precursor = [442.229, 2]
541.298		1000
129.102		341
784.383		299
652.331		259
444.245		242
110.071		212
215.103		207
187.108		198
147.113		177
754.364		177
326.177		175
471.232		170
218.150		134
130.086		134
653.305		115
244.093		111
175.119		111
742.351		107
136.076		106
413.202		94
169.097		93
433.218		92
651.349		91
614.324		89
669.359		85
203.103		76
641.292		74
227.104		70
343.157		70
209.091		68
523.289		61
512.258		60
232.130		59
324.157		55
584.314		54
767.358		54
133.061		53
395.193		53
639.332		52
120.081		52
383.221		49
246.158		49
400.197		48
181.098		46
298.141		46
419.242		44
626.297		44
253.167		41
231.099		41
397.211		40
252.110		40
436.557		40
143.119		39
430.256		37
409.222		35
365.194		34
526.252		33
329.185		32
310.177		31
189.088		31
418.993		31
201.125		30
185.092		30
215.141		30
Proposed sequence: VDQPPEAK [very strong, 99%]
Mods: none; Matched intensity: 59%; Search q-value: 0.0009; From protein: Heat shock protein 105 kDa (Hsph1, Q61699); Location: 579-586; Stretches of unproven order: P5-E6
Peak labels: 129.102 y(1)-H2O, 130.086 y(1)-NH3, 147.113 y(1), 187.108 a(2), 201.125 y(2)-NH3, 209.091 int PE-H2O, 215.103 b(2), 218.150 y(2), 227.104 int PE, 244.093 int DQ, 298.141 int PEA, 324.157 int PPE, 326.177 y(6)-H2O(2+), 329.185 y(3)-H2O, 395.193 int PPEA, 444.245 y(4), 523.289 y(5)-H2O, 541.298 y(5), 651.349 y(6)-H2O, 652.331 y(6)-NH3, 669.359 y(6), 767.358 y(7)-NH3, 784.383 y(7)
Probable second peptide in the scan: RDQALTEEHAR (3+), giving 175.119 y(1), 246.158 y(2), 400.197 b(3), 471.232 b(4), 512.258 y(4), 584.314 b(5), 742.351 y(6)

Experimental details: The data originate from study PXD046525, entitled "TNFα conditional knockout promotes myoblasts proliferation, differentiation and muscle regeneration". Sampled organism(s): Mus musculus. Sample conditions: material: primary myoblasts; genotype: floxed control (Tnf flox); time: 2 days differentiation; extract: cytoplasmic protein fraction. The proteins underwent trypsin digestion. Fragmentation: HCD; instrument: Orbitrap Exploris 480.